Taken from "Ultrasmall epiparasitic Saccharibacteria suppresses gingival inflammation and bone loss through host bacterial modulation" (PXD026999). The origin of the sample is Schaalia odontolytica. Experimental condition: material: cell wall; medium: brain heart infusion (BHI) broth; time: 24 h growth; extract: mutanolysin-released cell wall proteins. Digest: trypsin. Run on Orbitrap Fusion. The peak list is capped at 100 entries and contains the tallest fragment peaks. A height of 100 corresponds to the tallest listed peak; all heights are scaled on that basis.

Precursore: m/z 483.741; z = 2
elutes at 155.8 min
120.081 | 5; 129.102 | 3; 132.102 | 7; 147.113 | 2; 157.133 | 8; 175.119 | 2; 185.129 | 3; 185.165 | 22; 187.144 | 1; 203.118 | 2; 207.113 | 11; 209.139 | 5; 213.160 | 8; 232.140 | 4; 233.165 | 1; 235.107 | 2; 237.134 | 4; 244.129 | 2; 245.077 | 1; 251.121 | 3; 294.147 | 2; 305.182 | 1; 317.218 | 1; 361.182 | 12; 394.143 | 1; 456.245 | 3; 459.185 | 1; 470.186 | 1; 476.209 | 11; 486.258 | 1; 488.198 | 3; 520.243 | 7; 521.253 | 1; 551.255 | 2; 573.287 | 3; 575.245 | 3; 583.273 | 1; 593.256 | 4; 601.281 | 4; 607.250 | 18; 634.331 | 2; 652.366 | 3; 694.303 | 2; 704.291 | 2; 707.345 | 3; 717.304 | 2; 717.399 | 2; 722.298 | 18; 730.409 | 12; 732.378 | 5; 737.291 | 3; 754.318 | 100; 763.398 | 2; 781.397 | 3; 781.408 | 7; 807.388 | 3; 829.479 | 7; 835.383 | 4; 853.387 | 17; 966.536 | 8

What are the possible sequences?
- IVFMDEGR (99%)

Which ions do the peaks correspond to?
mz,ion
120.081,imm. F
175.119,y1
185.165,a2
213.160,b2
232.140,y2
245.077,internal DE
361.182,y3
394.143,internal FMD
459.185,y4-NH3
476.209,y4
607.250,y5
737.291,y6-NH3
754.318,y6
835.383,y7-H2O
853.387,y7